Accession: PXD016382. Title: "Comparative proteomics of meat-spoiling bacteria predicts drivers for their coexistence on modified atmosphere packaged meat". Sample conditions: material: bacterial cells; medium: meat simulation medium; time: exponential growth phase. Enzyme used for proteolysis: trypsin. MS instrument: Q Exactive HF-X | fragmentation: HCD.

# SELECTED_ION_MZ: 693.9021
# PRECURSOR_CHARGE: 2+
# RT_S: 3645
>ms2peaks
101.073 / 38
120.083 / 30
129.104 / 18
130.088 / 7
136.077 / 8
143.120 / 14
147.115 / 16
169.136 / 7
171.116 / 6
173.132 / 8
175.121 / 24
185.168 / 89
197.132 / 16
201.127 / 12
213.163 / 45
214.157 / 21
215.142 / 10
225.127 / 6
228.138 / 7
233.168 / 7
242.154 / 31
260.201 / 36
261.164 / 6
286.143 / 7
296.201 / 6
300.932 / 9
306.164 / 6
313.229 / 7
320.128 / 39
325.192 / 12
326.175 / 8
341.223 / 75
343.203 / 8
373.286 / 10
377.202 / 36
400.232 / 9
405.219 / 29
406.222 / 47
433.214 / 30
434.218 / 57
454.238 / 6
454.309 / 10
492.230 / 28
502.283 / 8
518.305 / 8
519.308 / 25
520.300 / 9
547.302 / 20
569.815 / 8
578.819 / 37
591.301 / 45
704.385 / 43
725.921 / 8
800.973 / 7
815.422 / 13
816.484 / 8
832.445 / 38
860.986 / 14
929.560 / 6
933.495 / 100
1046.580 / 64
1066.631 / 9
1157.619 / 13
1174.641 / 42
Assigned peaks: y1 +R 175.121, y2 +M 306.164, y3 +A 377.202, y4 +D 492.230, y5 +V 591.301, y6 +L 704.385, y7 +Q 832.445, y8 +T 933.495, y9 +L 1046.580, y10 +Q 1174.641, b2 +VI 213.163, b3 +Q 341.223, b4 +L 454.309, y7-NH3 815.422, y10-NH3 1157.619, y10-H2O++ 578.819, a2 185.168, a3 313.229, internal LT-H2O 197.132, internal IQ-CO 214.157, internal LT 215.142, internal IQ 242.154, internal VDA 286.143, internal QLT-H2O 325.192, internal QLT 343.203, Imm-Q 101.073
Interpretation: VIQLTQLVDAMR
Conf.: 99%
PTMs: none | Molecular formula: C60H107N17O18S | Intensity explained: 60% | Bonds covered: 10 of 11 | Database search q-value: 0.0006 | Measured neutral mass: 1385.790 Da